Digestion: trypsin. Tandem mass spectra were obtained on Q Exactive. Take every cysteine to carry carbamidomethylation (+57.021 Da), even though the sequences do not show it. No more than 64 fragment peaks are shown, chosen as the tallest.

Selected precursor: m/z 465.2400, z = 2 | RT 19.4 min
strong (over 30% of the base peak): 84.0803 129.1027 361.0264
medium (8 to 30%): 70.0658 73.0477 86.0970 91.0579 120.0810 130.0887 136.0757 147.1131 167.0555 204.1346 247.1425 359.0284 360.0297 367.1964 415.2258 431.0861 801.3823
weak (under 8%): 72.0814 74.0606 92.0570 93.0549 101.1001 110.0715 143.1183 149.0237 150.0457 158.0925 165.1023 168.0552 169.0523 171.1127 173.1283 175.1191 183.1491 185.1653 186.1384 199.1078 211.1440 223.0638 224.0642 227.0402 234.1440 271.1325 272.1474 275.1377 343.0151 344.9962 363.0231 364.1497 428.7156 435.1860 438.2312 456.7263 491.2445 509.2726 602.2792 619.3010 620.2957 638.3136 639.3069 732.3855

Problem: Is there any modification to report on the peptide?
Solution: No modification to report.

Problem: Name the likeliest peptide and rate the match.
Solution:
  KYEAAYGK | 99%

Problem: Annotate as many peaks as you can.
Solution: 84.08 = imm. K-NH3 | 129.10 = y1-H2O | 130.09 = y1-NH3 | 136.08 = imm. Y | 147.11 = y1 | 204.13 = y2 | 275.14 = b2-NH3 | 367.20 = y3 | 438.23 = y4 | 456.73 = parent-NH3++ | 509.27 = y5 | 620.30 = y6-H2O | 638.31 = y6 | 801.38 = y7

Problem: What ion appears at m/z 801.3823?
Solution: It is y7 at m/z 801.3823: the last 7 residues (YEAAYGK), charge 1+.